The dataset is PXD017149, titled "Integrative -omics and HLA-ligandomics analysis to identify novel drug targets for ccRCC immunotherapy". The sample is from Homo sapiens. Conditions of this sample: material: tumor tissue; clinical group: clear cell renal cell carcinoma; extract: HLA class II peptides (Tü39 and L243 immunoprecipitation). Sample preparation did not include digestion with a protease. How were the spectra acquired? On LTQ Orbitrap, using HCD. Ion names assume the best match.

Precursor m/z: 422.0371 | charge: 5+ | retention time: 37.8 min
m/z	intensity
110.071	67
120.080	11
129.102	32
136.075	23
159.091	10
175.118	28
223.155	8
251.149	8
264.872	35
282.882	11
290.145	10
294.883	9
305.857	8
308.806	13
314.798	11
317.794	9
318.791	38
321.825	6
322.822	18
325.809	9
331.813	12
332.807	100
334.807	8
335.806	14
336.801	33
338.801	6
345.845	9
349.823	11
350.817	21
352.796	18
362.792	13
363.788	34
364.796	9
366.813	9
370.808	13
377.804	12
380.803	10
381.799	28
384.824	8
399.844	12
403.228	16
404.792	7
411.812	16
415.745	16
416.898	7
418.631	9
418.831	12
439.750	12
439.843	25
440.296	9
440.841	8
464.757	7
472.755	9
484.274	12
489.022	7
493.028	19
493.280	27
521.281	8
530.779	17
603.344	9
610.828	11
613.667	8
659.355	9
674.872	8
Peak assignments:
175.118: y1
290.145: y2
403.228: y3
603.344: y5
415.745: y7++
484.274: y8++
251.149: b2
223.155: a2
418.631: parent-NH3^5
110.071: Imm-H
136.075: Imm-Y
159.091: Imm-W
418.831: parent-NH3^5 isotope
Proposed peptide: HLLRYRNWHARSLLDR (prob. 90%)
PTMs: none | Calculated mass: 2105.1507 Da | Precursor error: -0.8 ppm | Backbone bonds with an ion: 7 of 15 | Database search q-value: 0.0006